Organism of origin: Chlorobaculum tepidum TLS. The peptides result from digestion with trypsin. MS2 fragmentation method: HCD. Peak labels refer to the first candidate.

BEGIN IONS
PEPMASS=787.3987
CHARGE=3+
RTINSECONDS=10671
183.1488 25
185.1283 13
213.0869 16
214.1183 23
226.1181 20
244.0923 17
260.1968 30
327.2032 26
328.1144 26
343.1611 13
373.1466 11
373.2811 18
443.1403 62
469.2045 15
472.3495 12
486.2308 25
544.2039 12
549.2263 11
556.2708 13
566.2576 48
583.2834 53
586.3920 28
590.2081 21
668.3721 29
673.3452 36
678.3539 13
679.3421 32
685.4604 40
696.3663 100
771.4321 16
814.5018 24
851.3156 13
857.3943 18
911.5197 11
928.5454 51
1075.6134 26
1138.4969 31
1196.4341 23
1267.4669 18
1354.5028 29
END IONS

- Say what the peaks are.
  * 260.1968 = y2 +LK
* 373.2811 = y3 +L
* 472.3495 = y4 +V
* 586.3920 = y5 +N
* 685.4604 = y6 +V
* 814.5018 = y7 +E
* 928.5454 = y8 +N
* 1075.6134 = y9 +F
* 583.2834 = b6
* 696.3663 = b7 +I
* 1138.4969 = b11
* 911.5197 = y8-NH3
* 566.2576 = b6-NH3
* 678.3539 = b7-H2O
* 679.3421 = b7-NH3
* 183.1488 = a2
* 668.3721 = a7
* 213.0869 = internal-PD
* 214.1183 = internal-VN
* 244.0923 = internal-NE
* 327.2032 = internal-NVL
* 328.1144 = internal-PDD
* 343.1611 = internal-NEV
* 373.1466 = internal-SGNN
* 443.1403 = internal-PDDD
* 590.2081 = internal-PDDDF

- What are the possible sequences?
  {"PLSGNNIPDDDFFNEVNVLLK": "99%"}

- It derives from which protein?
  arsenite-transporting ATPase (CT0348, Q8KFH8), residues 186 to 206.

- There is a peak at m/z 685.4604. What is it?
  m/z 685.4604 is y6: the last 6 residues (VNVLLK), charge 1+.

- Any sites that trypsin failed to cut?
  None.

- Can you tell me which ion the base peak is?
  m/z 696.3663 is due to b7, that is, the first 7 residues (PLSGNNI), charge 1+.